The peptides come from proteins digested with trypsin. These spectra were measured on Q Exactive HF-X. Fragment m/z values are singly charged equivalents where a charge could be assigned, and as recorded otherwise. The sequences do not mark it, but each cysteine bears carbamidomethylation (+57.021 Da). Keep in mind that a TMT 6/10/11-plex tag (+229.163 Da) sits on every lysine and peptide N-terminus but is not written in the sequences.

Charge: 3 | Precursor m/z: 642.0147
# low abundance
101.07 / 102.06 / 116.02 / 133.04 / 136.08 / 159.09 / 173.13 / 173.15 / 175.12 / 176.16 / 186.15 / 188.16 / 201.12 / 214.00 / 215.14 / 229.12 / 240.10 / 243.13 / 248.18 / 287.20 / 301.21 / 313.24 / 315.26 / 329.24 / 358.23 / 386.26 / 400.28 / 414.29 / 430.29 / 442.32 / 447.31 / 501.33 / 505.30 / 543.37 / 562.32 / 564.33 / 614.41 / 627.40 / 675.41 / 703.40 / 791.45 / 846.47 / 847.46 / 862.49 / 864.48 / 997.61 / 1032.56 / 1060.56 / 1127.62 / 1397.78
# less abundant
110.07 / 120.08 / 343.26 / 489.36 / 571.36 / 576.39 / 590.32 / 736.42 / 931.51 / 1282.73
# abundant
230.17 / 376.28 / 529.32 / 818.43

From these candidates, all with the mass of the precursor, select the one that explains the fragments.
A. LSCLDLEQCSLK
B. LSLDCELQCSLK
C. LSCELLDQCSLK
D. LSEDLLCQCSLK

Option A, LSCLDLEQCSLK. Matched b and y ions: 12 for A, 10 for B, 9 for C and 8 for D.

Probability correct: 0.99
Marked peaks: 376.28 = y1 +K, 489.36 = y2 +L, 576.39 = y3 +S, 736.42 = y4 +C, 864.48 = y5 +Q, 343.26 = b1 +L, 430.29 = b2 +S, 590.32 = b3 +C, 703.40 = b4 +L, 818.43 = b5 +D, 931.51 = b6 +L, 1060.56 = b7 +E, 846.47 = y5-18, 847.46 = y5-17, 315.26 = a1, 562.32 = a3, 675.41 = a4, 1032.56 = a7, 173.13 = SL-28 internal, 201.12 = SL internal, 215.14 = LE-28 internal, 229.12 = LD internal, 243.13 = LE internal, 101.07 = Imm-Q, 102.06 = Imm-E, 133.04 = Imm-C(cam), 230.17 = whole tag